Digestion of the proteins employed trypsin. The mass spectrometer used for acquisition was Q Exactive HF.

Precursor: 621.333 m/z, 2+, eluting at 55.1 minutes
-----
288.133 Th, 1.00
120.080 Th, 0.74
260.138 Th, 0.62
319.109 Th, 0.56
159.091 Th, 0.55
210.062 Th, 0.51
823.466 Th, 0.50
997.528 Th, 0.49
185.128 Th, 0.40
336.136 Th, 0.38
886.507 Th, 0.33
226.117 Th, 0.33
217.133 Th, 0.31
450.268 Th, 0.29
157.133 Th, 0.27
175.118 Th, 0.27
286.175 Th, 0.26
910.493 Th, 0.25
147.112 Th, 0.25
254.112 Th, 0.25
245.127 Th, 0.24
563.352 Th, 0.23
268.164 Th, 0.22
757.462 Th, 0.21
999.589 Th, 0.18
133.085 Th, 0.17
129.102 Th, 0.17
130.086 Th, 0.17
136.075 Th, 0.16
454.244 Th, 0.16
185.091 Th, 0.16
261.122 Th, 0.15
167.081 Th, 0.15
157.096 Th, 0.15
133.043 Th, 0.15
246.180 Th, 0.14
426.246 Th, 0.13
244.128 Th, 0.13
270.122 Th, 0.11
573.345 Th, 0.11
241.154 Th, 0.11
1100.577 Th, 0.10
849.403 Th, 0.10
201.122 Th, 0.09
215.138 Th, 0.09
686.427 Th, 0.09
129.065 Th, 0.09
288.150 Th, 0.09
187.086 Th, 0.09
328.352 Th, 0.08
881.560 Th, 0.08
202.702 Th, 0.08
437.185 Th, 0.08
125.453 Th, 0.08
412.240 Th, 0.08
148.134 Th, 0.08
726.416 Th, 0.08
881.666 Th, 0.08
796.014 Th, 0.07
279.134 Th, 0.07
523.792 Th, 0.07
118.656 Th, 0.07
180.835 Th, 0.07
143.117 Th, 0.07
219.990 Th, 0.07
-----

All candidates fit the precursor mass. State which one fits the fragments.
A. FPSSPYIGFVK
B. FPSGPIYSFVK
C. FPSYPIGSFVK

Which one? A, FPSSPYIGFVK. A count of matched b and y ions gives 11 for A, 6 for B and 6 for C.

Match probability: 99%
Interpreted peaks: imm F (120.080), y1-H2O (129.102), y1-NH3 (130.086), imm Y (136.075), y1 (147.112), a2 (217.133), b2 (245.127), y2 (246.180), y7 2+ (412.240), y4 (450.268), y5 (563.352), y6 (726.416), y7 (823.466), b8 (849.403), y8 (910.493), y9 (997.528)